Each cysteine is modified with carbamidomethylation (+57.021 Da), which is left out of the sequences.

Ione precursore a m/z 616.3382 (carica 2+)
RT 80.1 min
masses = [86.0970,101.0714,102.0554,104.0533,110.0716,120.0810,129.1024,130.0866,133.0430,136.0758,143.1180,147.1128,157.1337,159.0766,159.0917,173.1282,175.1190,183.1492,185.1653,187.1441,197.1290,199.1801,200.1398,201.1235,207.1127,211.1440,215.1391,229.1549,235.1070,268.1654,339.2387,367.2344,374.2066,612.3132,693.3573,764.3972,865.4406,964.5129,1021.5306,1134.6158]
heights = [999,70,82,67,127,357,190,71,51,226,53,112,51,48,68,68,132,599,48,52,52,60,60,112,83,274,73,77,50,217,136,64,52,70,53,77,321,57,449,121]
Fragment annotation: 175.1190 -> y1 +R | 693.3573 -> y5 | 764.3972 -> y6 +A | 865.4406 -> y7 +T | 964.5129 -> y8 +V | 1021.5306 -> y9 +G | 1134.6158 -> y10 +L | 211.1440 -> b2 +PL | 268.1654 -> b3 +G | 367.2344 -> b4 +V | 183.1492 -> a2 | 339.2387 -> a4 | 173.1282 -> internal-VT-CO | 201.1235 -> internal-VT | 86.0970 -> imm L/I | 102.0554 -> imm E | 120.0810 -> imm F
Proposed sequence: PLGVTAEELFR
Match confidence: confident
Next best: none close
Elemental formula: C56H90N14O17
Theoretical neutral mass: 1230.6608 Da
Mass error: +0.8 ppm
Share of listed intensity explained: 69%
Cleavages seen: 7 of 10
Protein match: Uncharacterized protein (GL50803_0016648, A8BE31)
Residues: 369-379
Neutral mass: 1230.662 Da
Order taken from the database: E7-F10

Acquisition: Sampled organism(s): Giardia lamblia ATCC 50803. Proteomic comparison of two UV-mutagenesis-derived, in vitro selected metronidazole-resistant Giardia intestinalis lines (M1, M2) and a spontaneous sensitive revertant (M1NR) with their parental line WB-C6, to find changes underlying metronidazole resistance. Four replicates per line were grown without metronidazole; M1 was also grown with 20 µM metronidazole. Proteolysis was carried out with trypsin. Setup: Q Exactive Plus, HCD.